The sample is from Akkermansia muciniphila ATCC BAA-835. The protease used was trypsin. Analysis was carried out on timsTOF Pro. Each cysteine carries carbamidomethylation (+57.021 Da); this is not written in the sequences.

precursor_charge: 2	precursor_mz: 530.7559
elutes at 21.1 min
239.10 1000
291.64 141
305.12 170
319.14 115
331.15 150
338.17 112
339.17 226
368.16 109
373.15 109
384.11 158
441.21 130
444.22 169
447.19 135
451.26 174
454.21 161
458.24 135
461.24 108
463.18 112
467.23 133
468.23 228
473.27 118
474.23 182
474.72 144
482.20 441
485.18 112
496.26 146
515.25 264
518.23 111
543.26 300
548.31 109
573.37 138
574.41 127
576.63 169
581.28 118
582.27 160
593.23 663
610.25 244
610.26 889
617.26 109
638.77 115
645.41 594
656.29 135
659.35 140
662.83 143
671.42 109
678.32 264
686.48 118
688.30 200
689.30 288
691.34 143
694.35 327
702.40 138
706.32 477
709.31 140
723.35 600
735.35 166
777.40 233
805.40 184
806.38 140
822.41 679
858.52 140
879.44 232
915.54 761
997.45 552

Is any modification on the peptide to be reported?
None.

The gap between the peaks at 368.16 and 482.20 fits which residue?
A difference of 114.04 is observed; it matches asparagine (N), residue mass 114.04.

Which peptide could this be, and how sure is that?
1. YGFNQLVGY	99%

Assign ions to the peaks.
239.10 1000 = y2
291.64 141 = ?
305.12 170 = ?
319.14 115 = internal-GFN
331.15 150 = ?
338.17 112 = y3
339.17 226 = ?
368.16 109 = b3
373.15 109 = ?
384.11 158 = ?
441.21 130 = ?
444.22 169 = ?
447.19 135 = ?
451.26 174 = y4
454.21 161 = a4
458.24 135 = ?
461.24 108 = ?
463.18 112 = ?
467.23 133 = ?
468.23 228 = ?
473.27 118 = ?
474.23 182 = ?
474.72 144 = ?
482.20 441 = b4
485.18 112 = ?
496.26 146 = ?
515.25 264 = ?
518.23 111 = ?
543.26 300 = ?
548.31 109 = ?
573.37 138 = ?
574.41 127 = ?
576.63 169 = ?
581.28 118 = ?
582.27 160 = a5
593.23 663 = b5-NH3
610.25 244 = ?
610.26 889 = b5
617.26 109 = ?
638.77 115 = ?
645.41 594 = ?
656.29 135 = ?
659.35 140 = ?
662.83 143 = ?
671.42 109 = ?
678.32 264 = ?
686.48 118 = ?
688.30 200 = ?
689.30 288 = ?
691.34 143 = ?
694.35 327 = ?
702.40 138 = ?
706.32 477 = b6-NH3
709.31 140 = ?
723.35 600 = b6
735.35 166 = ?
777.40 233 = ?
805.40 184 = b7-NH3
806.38 140 = ?
822.41 679 = b7
858.52 140 = ?
879.44 232 = b8
915.54 761 = ?
997.45 552 = ?

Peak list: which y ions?
y2, y3 and y4.

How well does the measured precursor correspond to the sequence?
Calculated m/z 530.7585 implies an error of -5.0 ppm.